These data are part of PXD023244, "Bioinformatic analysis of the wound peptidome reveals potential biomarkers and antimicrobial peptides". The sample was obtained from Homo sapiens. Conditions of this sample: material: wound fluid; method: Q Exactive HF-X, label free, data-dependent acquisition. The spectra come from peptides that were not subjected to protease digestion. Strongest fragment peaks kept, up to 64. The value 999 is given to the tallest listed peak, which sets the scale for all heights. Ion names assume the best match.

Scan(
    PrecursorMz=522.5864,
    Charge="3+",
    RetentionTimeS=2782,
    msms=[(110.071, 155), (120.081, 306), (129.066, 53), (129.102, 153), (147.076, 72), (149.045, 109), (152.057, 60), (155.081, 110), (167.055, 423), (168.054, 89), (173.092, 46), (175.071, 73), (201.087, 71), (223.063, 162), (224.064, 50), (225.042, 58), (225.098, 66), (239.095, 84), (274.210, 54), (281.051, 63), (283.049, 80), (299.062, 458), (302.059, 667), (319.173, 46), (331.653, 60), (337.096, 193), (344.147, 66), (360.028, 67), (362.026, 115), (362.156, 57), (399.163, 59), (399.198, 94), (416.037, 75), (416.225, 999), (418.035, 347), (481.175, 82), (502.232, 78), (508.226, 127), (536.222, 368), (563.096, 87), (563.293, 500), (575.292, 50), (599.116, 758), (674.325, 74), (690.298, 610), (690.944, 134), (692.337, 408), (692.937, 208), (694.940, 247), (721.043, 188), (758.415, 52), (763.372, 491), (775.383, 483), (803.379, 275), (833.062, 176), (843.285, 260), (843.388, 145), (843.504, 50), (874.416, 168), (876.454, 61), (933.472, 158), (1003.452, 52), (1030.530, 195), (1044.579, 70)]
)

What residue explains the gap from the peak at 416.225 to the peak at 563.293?
The observed gap, 147.068, agrees with the residue mass of phenylalanine (F), 147.068.

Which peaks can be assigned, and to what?
319.173 (y(3)) | 416.225 (y(4)) | 563.293 (y(5)) | 692.337 (y(6)) | 763.372 (y(7)) | 876.454 (y(8)) | 933.472 (y(9)) | 1030.530 (y(10)) | 175.071 (b(2)) | 399.163 (b(4)) | 536.222 (b(5)) | 690.298 (b(7)) | 803.379 (b(8)) | 874.416 (b(9)) | 1003.452 (b(10)) | 502.232 (b(10)++) | 399.198 (y(4)-NH3) | 674.325 (y(6)-H2O) | 575.292 (y(11)-H2O++) | 147.076 (a(2)) | 508.226 (a(5)) | 775.383 (a(8)) | 155.081 (int(PG)) | 173.092 (int(AE-CO)) | 201.087 (int(AE)) | 225.098 (int(SH)) | 344.147 (int(SHH-H2O)) | 362.156 (int(SHH)) | 110.071 (imm. H) | 120.081 (imm. F)

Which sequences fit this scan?
SSSHHPGIAEFPSRG
Estimated confidence: almost certain

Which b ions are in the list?
b2, b4, b5, b7, b8, b9 and b10.

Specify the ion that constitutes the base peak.
Identity of m/z 416.225: y(4) - the last 4 residues (PSRG), charge 1+.